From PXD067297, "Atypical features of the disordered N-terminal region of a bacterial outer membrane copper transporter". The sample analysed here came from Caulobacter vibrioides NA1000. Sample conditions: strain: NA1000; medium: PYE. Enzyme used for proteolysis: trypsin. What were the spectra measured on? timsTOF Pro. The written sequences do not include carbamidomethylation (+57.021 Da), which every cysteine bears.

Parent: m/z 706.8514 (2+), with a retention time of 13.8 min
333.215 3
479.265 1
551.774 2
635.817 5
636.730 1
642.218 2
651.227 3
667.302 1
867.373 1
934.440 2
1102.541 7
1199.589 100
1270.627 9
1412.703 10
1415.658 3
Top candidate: AAAPPASAQDAEVSK
Confidence in the match: 90%
Calculated mass: 1411.6943 Da; Protein match: TonB-dependent receptor (CCNA_00214, A0A0H3C421); Protein positions: 26-40; Taxon: Caulobacter vibrioides; Precursor neutral mass: 1411.688 Da; Cleavage: one end was not made by the enzyme; Order not shown by the fragments: P5-A6, S7-E12, V13-K15
Annotation: 333.215 -> y3 | 479.265 -> b6 | 551.774 -> y11²⁺ | 635.817 -> y13²⁺ | 934.440 -> y9 | 1102.541 -> y11 | 1199.589 -> y12 | 1270.627 -> y13 | 1412.703 -> p